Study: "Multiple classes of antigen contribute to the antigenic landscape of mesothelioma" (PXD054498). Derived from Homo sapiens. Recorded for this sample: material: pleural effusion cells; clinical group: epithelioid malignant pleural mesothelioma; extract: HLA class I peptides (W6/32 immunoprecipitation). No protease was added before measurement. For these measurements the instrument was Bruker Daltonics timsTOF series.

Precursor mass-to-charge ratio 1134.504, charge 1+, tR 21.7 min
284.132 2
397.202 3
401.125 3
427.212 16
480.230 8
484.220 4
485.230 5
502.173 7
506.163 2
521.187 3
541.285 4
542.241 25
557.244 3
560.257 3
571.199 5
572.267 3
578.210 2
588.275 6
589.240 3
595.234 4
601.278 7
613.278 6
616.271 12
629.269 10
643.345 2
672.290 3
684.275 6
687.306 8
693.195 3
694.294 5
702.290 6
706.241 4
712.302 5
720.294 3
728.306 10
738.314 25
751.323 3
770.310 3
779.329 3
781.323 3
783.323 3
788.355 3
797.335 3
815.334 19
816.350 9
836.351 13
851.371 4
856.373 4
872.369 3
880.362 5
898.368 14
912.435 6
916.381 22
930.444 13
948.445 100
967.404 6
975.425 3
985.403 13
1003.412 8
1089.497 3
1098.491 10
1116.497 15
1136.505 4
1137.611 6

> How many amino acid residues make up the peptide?
It contains 11 residues.

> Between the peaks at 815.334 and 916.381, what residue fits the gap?
The interval measures 101.047 and matches threonine (T), residue mass 101.048.

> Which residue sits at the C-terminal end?
That is leucine or isoleucine (L/I).

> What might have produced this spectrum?
1) GEPITDDSTSL, near certain, 99%

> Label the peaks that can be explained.
948.445: y9; 542.241: int(PITDD); 738.314: y7; 916.381: b9; 815.334: b8; 427.212: int(PITD); 1116.497: prec-H2O; 898.368: b9-H2O; 985.403: b10-H2O; 930.444: y9-H2O; 728.306: b7; 629.269: int(PITDDS); 816.350: b8 iso1; 1003.412: b10; 613.278: b6; 720.294: y7-H2O; 397.202: b4; 797.335: b8-H2O; 975.425: a10

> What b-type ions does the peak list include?
b4, b6, b7, b8, b9 and b10.

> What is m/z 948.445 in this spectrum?
m/z 948.445 is due to y9, that is, the last 9 residues (PITDDSTSL), charge 1+.

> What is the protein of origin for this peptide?
FYVE and coiled-coil domain-containing protein 1 (FYCO1, Q9BQS8), residues 32 to 42.